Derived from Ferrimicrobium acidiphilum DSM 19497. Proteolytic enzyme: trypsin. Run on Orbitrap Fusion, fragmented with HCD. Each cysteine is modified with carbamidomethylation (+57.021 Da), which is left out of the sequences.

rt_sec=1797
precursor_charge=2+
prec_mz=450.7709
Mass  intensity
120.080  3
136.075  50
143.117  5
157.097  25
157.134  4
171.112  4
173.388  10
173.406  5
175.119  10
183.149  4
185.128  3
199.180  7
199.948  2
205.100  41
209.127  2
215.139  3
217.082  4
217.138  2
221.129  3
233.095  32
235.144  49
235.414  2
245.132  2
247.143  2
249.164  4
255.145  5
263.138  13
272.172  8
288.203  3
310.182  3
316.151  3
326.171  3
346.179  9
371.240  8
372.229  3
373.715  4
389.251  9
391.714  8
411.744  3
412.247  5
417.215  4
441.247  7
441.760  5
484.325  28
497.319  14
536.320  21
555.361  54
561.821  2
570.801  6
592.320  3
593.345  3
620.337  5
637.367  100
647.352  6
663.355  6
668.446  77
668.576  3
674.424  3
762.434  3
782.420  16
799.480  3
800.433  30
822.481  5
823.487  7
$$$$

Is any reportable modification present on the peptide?
The answer is no.

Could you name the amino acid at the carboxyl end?
Arginine (R)

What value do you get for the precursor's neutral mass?
899.527 Da, i.e. (m/z − 1.00728) × 2.

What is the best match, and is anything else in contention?
TMLAIVPR (prob. 0.99)

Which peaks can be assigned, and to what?
y1 175.119
y2 272.172
y3 371.240
y4 484.325
y5 555.361
y6 668.446
y7 799.480
b2 233.095
b3 346.179
b4 417.215
y2-NH3 255.145
a2 205.100
precursor-H2O^2 441.760
Further peaks fit a co-eluting peptide: VYTFTIR, 2+, precursor 450.25. Ions: b2 263.138, y2 288.203, y3 389.251, y4 536.320, y5 637.367, y6 800.433